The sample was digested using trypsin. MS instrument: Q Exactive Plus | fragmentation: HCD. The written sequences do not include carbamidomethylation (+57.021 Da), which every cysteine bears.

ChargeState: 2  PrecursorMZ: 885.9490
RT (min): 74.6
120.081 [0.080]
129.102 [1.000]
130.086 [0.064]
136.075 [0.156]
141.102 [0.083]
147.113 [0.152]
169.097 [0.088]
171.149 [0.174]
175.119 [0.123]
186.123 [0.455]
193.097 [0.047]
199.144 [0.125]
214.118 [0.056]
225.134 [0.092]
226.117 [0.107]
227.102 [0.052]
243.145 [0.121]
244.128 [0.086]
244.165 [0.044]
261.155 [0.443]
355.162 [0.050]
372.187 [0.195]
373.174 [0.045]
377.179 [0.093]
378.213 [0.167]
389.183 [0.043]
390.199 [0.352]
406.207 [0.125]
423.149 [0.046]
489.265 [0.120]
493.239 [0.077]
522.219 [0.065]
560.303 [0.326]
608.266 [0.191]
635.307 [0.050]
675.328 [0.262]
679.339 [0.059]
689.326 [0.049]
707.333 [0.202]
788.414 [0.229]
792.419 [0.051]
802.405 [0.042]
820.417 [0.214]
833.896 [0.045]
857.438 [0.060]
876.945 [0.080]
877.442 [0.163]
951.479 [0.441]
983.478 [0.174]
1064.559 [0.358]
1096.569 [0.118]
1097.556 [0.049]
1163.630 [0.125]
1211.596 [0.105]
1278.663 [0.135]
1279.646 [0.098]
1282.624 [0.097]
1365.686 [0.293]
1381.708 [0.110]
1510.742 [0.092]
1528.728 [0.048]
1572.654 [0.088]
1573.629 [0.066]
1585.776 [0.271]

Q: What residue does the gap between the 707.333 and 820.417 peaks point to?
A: Measured gap 113.084 versus residue mass 113.084: a match to leucine or isoleucine (L/I).

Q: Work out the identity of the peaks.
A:
147.113  y(1) +K
261.155  y(2) +N
390.199  y(3) +E
489.265  y(4) +V
560.303  y(5) +A
675.328  y(6) +D
788.414  y(7) +L
951.479  y(8) +Y
1064.559  y(9) +L
1163.630  y(10) +V
1278.663  y(11) +D
1365.686  y(12) +S
1585.776  y(14) +GY
857.438  y(15)^2 +K
186.123  b(2) +GK
243.145  b(3) +G
406.207  b(4) +Y
493.239  b(5) +S
608.266  b(6) +D
707.333  b(7) +V
820.417  b(8) +L
983.478  b(9) +Y
1096.569  b(10) +L
1211.596  b(11) +D
1282.624  b(12) +A
1381.708  b(13) +V
1510.742  b(14) +E
129.102  y(1)-H2O
130.086  y(1)-NH3
244.128  y(2)-NH3
372.187  y(3)-H2O
373.174  y(3)-NH3
169.097  b(2)-NH3
225.134  b(3)-H2O
226.117  b(3)-NH3
389.183  b(4)-NH3
689.326  b(7)-H2O
802.405  b(8)-H2O
378.213  a(4)
679.339  a(7)
792.419  a(8)
876.945  p-H2O^2
877.442  p-NH3^2
423.149  internal-GYSD
136.075  immonium Y

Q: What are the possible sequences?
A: GKGYSDVLYLDAVENK
Confidence in the match: 99%

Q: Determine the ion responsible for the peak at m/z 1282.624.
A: m/z 1282.624 corresponds to b(12), i.e. the first 12 residues (GKGYSDVLYLDA), charge 1+.

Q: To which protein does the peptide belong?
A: Branched-chain-amino-acid aminotransferase (AXG93_3719s1140, A0A176VQ00), residues 300 to 315.